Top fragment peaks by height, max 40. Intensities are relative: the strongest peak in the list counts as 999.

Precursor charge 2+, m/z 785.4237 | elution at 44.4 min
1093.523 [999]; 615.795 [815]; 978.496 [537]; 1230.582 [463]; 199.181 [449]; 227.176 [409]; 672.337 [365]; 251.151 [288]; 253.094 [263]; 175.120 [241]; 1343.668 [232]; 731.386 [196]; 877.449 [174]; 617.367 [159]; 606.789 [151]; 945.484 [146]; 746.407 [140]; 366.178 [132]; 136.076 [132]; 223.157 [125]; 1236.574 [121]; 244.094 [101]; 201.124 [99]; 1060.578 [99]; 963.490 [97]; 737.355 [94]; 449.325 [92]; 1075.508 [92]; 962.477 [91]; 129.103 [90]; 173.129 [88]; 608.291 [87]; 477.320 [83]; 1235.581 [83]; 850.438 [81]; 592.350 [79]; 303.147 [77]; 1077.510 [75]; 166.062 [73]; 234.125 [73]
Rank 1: IILHN(+0.98)TMESLLER
Probability correct: 0.99
Molecular formula: C68H116N18O22S
Explained intensity: 79%
Bond coverage: 8 of 12
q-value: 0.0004
Protein's organism: Homo sapiens
Neutral mass: 1568.833 Da
Order taken from the database: S9-E12
Assigned peaks: 1093.52 y9+ | 615.80 y10++ | 978.50 y8+ | 1230.58 y10+ | 199.18 a2+ | 227.18 b2+ | 672.34 y11++ | 251.15 int LH | 253.09 int HN(+0.98) | 175.12 y1+ | 1343.67 y11+ | 877.45 y7+ | 617.37 y5+ | 606.79 y10-H2O++ | 746.41 y6+ | 366.18 int LHN(+0.98) | 223.16 int LH-CO | 201.12 int SL | 449.33 a4+ | 1075.51 y9-H2O+ | 173.13 int SL-CO | 477.32 b4+ | 592.35 b5+

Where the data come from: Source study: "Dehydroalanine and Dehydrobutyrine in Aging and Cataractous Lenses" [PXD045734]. Sample organism: Homo sapiens. The digest was prepared with trypsin. Fragmentation by HCD; spectra measured on Q Exactive.